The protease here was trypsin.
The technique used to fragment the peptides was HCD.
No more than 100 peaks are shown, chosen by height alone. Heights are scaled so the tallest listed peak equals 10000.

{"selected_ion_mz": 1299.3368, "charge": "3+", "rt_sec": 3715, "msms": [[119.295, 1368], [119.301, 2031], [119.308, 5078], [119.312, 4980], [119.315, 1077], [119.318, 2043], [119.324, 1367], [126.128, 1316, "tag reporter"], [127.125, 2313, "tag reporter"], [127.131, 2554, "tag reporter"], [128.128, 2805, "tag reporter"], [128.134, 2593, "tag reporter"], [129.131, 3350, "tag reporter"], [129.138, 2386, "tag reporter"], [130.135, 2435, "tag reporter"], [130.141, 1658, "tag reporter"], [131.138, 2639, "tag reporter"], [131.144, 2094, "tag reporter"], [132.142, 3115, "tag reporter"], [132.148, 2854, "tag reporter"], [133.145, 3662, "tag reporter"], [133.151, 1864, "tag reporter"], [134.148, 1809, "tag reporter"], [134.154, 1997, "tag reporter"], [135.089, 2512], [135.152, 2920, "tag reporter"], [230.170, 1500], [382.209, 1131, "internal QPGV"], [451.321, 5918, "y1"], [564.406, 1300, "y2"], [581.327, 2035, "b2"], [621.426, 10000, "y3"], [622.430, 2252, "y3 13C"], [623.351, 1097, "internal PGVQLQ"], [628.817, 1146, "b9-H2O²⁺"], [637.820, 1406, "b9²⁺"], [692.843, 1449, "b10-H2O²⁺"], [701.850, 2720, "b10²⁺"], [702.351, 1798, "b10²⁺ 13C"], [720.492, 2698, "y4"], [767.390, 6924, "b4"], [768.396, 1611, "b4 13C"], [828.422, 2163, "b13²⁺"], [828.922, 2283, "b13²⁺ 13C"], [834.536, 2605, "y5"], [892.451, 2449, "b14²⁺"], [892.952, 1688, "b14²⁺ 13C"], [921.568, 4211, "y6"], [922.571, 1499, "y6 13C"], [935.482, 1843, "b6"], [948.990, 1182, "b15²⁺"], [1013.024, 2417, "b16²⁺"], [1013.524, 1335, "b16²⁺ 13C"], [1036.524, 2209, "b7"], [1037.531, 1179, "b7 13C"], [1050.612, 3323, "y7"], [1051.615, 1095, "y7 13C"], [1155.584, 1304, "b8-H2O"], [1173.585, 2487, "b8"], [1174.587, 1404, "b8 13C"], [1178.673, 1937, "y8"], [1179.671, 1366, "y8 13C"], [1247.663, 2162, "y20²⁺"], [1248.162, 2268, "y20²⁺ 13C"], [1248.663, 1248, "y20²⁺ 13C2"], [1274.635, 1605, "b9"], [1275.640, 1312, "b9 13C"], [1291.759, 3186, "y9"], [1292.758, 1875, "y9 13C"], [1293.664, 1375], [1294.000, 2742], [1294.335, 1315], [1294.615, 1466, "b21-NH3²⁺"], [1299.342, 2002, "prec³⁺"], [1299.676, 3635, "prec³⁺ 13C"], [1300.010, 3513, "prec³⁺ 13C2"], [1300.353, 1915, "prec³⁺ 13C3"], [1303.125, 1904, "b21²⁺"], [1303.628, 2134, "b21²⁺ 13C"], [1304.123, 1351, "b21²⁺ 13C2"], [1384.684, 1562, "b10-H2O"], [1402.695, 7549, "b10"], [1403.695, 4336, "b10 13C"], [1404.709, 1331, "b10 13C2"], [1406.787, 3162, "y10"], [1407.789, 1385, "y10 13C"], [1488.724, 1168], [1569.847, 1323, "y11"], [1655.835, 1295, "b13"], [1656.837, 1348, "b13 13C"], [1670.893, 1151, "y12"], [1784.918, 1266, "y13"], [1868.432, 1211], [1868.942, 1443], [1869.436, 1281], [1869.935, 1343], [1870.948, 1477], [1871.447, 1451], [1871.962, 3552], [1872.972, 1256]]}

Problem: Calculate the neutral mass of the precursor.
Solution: The neutral mass is 3894.989 Da, from (m/z − 1.00728) × 3.

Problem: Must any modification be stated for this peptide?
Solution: Yes, report a TMTpro tag on the N-terminus and a TMTpro tag on K30.

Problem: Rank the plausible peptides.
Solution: {"[TMTpro]-FEGEPATHTQPGVQLQSNTYDLQESNVGLK[TMTpro]": "99%"}

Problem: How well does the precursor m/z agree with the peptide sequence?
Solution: With a calculated m/z of 1299.3368, the error comes to 0.0 ppm.

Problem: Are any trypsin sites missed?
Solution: Zero.

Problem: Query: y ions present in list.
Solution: y1, y2, y3, y4, y5, y6, y7, y8, y9, y10, y11, y12, y13 and y20.

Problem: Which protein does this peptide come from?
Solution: Septin-6 (Septin6, Q9R1T4), residues 67 to 96.